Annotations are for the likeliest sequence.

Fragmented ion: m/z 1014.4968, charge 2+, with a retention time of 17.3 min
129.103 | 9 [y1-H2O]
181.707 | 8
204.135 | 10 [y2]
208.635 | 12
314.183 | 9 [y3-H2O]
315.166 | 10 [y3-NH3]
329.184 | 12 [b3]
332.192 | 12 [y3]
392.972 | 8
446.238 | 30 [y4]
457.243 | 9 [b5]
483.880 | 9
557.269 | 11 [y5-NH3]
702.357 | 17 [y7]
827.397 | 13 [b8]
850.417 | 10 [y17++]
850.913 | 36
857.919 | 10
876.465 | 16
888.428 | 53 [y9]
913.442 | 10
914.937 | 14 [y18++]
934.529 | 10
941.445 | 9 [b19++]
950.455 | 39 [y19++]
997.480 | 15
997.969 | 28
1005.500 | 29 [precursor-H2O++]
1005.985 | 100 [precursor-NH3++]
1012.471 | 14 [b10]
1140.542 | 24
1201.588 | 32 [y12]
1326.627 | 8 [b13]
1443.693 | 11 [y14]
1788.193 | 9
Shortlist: {"KAEGAQNQGQKGEGAQNQGK": "almost certain, 99%"}
Mass error: +0.5 ppm
Intensity explained: 70%
Bond coverage: 13 of 19
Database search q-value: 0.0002
From protein: Ribosome-binding protein 1 (RRBP1, Q9P2E9)
Position in protein: 501-520
Protein's organism: Homo sapiens
Observed mass: 2026.979 Da
Residues the ladder does not order: G4-A5, N7-Q8, G9-Q10, G12-E13, G14-Q16

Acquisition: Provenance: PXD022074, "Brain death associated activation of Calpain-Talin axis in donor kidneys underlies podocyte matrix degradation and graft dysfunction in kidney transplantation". Sample source (organism): Homo sapiens. Conditions of this sample: run type: fraction series; material: kidney cortex biopsy, pooled; fraction: gel slice 05. The enzyme used for digestion was trypsin. Instrument for these spectra: Q Exactive HF.